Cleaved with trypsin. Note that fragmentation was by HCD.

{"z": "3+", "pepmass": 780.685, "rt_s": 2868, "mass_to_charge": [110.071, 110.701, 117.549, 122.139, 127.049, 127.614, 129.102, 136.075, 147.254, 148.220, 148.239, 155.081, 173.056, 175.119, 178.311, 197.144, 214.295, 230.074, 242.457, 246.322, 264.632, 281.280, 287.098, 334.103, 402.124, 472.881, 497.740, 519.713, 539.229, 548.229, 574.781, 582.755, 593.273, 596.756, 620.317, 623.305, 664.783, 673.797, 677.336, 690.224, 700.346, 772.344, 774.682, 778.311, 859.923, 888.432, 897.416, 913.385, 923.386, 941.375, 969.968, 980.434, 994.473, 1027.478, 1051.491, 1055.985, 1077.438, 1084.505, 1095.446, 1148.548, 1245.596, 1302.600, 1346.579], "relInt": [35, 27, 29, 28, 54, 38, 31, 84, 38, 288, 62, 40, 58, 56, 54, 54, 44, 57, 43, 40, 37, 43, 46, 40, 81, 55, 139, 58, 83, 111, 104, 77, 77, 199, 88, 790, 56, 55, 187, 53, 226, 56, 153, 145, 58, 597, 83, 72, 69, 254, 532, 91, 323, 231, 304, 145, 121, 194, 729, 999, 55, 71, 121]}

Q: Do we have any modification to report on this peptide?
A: Yes, it bears deamidation on N1.

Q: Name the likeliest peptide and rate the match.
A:
- N[Deamidated]GGGDYGRYPGPPGPGYGPYGQR | 98%

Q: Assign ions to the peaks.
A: 136.075: Y immonium | 155.081: internal-PG | 173.056: b2 | 175.119: y1 | 230.074: b3 | 287.098: b4 | 402.124: b5 | 497.740: y9++ | 519.713: b10++ | 539.229: b11-H2O++ | 548.229: b11++ | 574.781: y11++ | 596.756: b12++ | 620.317: y5 | 623.305: y12++ | 664.783: b14-H2O++ | 673.797: b14++ | 677.336: y6 | 700.346: y14++ | 774.682: precursor-H2O+++ | 778.311: b8 | 859.923: y16++ | 888.432: y17++ | 897.416: y8 | 913.385: a9 | 941.375: b9 | 969.968: y18++ | 994.473: y9 | 1027.478: y19++ | 1051.491: y10 | 1055.985: y20++ | 1077.438: b11-H2O | 1084.505: y21++ | 1095.446: b11 | 1148.548: y11 | 1245.596: y12 | 1302.600: y13 | 1346.579: b14

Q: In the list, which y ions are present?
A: y1, y5, y6, y8, y9, y10, y11, y12, y13, y14, y16, y17, y18, y19, y20 and y21.